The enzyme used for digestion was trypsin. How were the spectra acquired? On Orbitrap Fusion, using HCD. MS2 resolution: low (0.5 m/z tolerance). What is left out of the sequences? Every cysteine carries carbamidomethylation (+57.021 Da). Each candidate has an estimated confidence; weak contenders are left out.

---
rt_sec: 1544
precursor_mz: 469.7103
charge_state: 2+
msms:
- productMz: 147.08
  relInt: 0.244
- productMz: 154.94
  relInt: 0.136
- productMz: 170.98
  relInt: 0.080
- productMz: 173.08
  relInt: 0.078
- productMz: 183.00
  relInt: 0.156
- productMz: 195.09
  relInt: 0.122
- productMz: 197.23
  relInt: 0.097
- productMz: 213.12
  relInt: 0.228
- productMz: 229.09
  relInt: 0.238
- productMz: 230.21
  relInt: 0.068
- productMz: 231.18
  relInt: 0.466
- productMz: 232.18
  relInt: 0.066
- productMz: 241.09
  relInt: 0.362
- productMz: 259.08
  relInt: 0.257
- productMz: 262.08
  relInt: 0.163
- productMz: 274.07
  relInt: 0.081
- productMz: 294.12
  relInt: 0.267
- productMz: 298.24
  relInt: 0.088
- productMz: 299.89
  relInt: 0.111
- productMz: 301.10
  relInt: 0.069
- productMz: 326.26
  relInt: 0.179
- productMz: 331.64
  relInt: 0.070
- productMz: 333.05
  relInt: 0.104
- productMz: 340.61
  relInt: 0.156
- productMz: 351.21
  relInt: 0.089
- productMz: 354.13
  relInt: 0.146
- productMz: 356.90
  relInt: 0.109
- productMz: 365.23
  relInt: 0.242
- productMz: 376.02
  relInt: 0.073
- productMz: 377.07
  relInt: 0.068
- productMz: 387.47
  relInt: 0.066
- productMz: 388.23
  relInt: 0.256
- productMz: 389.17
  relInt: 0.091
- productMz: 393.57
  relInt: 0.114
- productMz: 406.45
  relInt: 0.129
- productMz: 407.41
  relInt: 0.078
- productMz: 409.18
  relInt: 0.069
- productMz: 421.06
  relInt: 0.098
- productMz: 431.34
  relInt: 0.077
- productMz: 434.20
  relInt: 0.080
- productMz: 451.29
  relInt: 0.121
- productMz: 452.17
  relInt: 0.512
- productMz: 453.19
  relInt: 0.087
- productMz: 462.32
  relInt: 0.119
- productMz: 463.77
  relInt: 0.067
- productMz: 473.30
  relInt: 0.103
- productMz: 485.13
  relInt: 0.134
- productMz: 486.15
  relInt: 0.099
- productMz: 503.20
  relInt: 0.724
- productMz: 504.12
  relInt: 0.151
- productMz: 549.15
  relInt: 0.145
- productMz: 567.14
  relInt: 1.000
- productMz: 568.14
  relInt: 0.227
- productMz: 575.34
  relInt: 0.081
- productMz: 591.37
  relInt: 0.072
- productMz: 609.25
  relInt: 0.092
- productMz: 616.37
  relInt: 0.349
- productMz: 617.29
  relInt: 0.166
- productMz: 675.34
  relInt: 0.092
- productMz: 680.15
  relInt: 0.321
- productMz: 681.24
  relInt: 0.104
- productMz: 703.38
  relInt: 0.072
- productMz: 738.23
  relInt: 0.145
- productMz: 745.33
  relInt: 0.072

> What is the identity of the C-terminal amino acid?
That is lysine (K).

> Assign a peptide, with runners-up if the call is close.
EEIDSAM(ox)K 99%

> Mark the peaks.
147.08  y1
294.12  y2
365.23  y3
452.17  y4
567.14  y5
680.15  y6
340.61  y6^2+
259.08  b2
434.20  y4-H2O
331.64  y6-H2O^2+
241.09  b2-H2O
354.13  b3-H2O
231.18  a2
453.19  y4 isotope
568.14  y5 isotope
681.24  y6 isotope